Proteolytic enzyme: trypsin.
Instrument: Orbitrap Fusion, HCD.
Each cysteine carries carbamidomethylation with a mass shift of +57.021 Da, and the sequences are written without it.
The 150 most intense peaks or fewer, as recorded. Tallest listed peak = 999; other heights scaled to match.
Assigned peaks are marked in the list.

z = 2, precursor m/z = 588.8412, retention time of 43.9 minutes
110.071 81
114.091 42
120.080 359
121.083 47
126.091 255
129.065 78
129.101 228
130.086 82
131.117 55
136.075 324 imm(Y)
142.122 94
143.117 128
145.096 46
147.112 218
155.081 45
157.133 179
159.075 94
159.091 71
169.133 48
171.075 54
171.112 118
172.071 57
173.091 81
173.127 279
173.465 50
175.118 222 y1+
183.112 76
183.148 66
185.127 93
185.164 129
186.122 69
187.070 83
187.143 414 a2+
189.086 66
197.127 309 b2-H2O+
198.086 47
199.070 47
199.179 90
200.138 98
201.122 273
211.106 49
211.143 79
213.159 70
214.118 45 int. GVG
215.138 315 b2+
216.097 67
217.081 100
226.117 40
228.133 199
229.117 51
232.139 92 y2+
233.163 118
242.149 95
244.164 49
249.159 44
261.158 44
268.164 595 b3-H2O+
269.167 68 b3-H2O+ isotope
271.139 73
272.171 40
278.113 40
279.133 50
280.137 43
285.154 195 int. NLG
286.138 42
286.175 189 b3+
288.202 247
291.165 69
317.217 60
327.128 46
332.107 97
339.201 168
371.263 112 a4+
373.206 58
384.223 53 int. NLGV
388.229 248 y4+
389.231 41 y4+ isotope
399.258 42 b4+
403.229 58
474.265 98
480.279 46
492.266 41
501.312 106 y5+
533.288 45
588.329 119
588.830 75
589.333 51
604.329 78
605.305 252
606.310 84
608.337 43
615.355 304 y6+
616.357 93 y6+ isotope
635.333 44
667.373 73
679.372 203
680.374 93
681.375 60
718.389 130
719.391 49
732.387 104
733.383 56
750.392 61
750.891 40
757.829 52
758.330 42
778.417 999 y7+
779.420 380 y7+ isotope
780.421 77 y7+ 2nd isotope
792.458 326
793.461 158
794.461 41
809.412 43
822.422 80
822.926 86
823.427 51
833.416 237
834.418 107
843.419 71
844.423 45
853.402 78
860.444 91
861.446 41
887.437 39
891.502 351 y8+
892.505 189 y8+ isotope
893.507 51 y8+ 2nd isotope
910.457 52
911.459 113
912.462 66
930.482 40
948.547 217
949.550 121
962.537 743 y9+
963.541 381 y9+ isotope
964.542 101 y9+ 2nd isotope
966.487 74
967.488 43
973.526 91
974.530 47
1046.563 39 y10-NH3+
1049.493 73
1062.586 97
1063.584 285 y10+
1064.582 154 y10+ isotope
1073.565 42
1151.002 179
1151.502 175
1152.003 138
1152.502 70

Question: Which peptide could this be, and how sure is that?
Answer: ITAIYNLGVGR, near certain, 99%

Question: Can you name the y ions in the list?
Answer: y1, y2, y4, y5, y6, y7, y8, y9 and y10.

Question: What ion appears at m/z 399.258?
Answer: m/z 399.258 corresponds to b4+, i.e. the first 4 residues (ITAI), charge 1+.

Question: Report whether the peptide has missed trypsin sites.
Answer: Missed sites: 0.

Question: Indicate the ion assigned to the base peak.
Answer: The ion y7+ gives the peak at m/z 778.417; it corresponds to the last 7 residues (YNLGVGR), charge 1+.